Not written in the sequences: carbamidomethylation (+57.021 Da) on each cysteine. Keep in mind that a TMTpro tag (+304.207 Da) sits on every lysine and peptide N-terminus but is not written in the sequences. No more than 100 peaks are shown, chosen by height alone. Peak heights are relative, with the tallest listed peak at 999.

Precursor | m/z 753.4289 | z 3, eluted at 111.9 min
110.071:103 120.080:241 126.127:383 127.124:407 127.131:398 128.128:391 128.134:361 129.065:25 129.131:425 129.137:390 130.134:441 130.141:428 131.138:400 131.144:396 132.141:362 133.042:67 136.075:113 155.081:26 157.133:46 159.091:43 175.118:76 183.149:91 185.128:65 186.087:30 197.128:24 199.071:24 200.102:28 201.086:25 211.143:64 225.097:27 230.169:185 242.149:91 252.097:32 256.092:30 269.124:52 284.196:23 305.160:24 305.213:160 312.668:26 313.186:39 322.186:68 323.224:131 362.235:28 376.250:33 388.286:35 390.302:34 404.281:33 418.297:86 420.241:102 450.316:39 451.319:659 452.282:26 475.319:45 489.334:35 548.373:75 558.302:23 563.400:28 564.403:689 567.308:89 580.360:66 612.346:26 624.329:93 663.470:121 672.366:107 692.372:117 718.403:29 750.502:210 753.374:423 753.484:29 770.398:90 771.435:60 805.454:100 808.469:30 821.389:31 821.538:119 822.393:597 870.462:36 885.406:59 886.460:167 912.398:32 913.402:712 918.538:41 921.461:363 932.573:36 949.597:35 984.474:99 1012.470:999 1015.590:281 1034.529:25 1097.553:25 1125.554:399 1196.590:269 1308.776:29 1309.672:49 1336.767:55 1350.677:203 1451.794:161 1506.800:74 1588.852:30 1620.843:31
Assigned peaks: imm F at 120.080, tag reporter at 126.127, tag reporter at 127.124, tag reporter at 127.131, tag reporter at 128.128, tag reporter at 128.134, tag reporter at 129.131, tag reporter at 129.137, tag reporter at 130.134, tag reporter at 130.141, tag reporter at 131.138, tag reporter at 131.144, tag reporter at 132.141, imm C(cam) at 133.042, internal IA-CO at 157.133, internal IA at 185.128, internal QA at 200.102, internal LQ at 242.149, internal VIA at 284.196, intact tag at 305.213, internal ALQ at 313.186, b1 at 420.241, y1 at 451.319, y2 at 564.403, b2 at 567.308, b3 at 624.329, y3 at 663.470, y4 at 750.502, y5 at 821.538, a5 at 885.406, b5 at 913.402, y6-NH3 at 932.573, y6 at 949.597, a6 at 984.474, b6 at 1012.470, a7 at 1097.553, b7 at 1125.554, b8 at 1196.590, b9 at 1309.672
Proposed peptide: DFGECVIALQASVIK (99%)
Modifications: only the fixed ones
Chemical formula: C89[13C]14H170N20[15N]4O29S
Share of listed intensity explained: 67%
From protein: Tyrosine-protein kinase BAZ1B (Baz1b, Q9Z277)
Precursor neutral mass: 2257.265 Da
Stretches of unproven order: E4-C5

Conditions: Biological source: Mus musculus. Sample conditions: material: chondrocytes; extract: total protein (unenriched); fraction: 11. The digestion used trypsin. Instrument: Orbitrap Fusion Lumos.